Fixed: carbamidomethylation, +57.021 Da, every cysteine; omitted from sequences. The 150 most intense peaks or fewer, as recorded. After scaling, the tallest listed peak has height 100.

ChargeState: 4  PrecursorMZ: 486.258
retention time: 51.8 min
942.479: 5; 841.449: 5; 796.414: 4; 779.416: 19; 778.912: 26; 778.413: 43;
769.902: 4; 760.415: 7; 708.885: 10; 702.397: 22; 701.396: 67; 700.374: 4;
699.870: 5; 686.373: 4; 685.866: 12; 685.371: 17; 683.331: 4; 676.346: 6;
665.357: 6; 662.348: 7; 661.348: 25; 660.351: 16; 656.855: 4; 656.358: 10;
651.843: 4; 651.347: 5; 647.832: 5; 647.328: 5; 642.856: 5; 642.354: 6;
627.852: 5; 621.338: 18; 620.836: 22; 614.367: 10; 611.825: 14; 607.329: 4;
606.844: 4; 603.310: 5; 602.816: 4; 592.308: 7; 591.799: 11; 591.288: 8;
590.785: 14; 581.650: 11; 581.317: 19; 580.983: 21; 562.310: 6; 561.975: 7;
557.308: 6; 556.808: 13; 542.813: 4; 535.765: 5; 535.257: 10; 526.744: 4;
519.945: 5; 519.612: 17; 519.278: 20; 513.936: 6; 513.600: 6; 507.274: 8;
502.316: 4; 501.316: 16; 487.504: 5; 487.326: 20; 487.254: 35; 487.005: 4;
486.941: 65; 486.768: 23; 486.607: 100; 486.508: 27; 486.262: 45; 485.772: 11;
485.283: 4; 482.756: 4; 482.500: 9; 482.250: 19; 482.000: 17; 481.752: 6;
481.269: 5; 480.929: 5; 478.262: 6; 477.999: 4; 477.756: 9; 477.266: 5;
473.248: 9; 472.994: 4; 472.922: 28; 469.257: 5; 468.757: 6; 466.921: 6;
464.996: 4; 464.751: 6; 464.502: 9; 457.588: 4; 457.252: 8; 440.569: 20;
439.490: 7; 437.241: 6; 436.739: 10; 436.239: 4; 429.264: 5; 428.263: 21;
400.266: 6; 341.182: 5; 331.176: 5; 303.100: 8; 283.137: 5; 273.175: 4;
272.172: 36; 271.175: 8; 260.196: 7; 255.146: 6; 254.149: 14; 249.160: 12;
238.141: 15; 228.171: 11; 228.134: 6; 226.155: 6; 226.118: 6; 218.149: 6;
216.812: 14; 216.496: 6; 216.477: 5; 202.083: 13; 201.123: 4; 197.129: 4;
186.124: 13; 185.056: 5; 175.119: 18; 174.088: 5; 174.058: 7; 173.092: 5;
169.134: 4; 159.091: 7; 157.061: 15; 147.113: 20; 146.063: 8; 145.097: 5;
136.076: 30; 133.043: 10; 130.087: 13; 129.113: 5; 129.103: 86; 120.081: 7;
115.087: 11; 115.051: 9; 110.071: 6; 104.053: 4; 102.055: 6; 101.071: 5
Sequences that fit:
* SNGKWDRPQIVCTKPR (99%)
Modified residues: only the fixed ones
Monoisotopic mass: 1941.0003 Da
Matched intensity: 28%
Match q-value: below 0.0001
Precursor neutral mass: 1941.003 Da
Residues the ladder does not order: R7-Q9
Interpreted peaks: 778.413 -> y12 2+, 272.172 -> y2, 778.912 -> y12 2+ isotope, 661.348 -> y5, 580.983 -> y14 3+, 519.278 -> y12 3+, 779.416 -> y12 2+ 2nd isotope, 581.317 -> y14 3+ isotope, 482.250 -> precursor-NH3 4+ isotope, 175.119 -> y1, 519.612 -> y12 3+ isotope, 482.000 -> precursor-NH3 4+, 685.371 -> y11 2+, 501.316 -> y4, 202.083 -> b2, 581.650 -> y14 3+ 2nd isotope, 591.799 -> b10 2+, 133.043 -> immonium C(cam), 535.257 -> b9 2+, 464.502 -> y15 4+, 482.500 -> precursor-NH3 4+ 2nd isotope, 457.252 -> y11 3+, 662.348 -> y5 isotope, 760.415 -> y6, 159.091 -> immonium W, 561.975 -> y13 3+, 400.266 -> y3, 255.146 -> y2-NH3, 481.752 -> precursor-H2O 4+, 562.310 -> y13 3+ isotope, 464.751 -> y15 4+ isotope, 185.056 -> b2-NH3, 331.176 -> y5 2+, 519.945 -> y12 3+ 2nd isotope, 627.852 -> y10 2+, 129.113 -> immonium R, 174.088 -> a2, 101.071 -> immonium Q, 526.744 -> b9-NH3 2+, 502.316 -> y4 isotope, 769.902 -> y12-NH3 2+, 457.588 -> y11 3+ isotope, 273.175 -> y2 isotope

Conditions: Organism(s): Homo sapiens. Recorded for this sample: material: brain tissue; clinical group: idiopathic Parkinson's disease. Protease: trypsin. The measurements used Q Exactive HF as the mass spectrometer and HCD for fragmentation.